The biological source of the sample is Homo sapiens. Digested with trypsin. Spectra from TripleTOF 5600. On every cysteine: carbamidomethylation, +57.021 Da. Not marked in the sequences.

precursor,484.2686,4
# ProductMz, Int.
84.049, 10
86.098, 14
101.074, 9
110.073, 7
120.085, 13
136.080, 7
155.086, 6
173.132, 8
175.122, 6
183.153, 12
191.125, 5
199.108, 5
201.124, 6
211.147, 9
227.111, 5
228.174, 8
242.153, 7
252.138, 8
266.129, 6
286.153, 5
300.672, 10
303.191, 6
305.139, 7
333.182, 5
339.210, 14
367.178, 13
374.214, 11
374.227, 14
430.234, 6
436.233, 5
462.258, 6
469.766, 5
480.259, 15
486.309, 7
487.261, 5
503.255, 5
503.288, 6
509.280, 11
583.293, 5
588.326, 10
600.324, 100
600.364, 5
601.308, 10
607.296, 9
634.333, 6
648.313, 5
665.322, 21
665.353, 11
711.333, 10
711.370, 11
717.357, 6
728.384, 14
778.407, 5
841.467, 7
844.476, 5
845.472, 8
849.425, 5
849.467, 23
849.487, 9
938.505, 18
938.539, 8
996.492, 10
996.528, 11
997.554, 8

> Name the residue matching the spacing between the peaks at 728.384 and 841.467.
Gap of 113.083 observed, consistent with residue mass 113.084 for leucine or isoleucine (L/I).

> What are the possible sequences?
HQTLQGLAFPLQPEAQR (99%)

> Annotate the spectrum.
- y1, 175.12
- y3, 374.21
- y4, 503.26
- y4(2+), 252.14
- y5, 600.32
- y6, 728.38
- y7, 841.47
- y8, 938.51
- y8(2+), 469.77
- b2, 266.13
- b3, 367.18
- b4, 480.26
- b6, 665.35
- b7, 778.41
- b8, 849.47
- b9, 996.53
- y2-17, 286.15
- y5-17, 583.29
- y6-17, 711.33
- b6-17, 648.31
- int. GLA, 242.15
- imm. L/I, 86.10
- imm. H, 110.07

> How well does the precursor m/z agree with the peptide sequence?
With a calculated m/z of 484.2615, the error comes to +14.6 ppm.

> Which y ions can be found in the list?
y1, y3, y4, y5, y6, y7 and y8.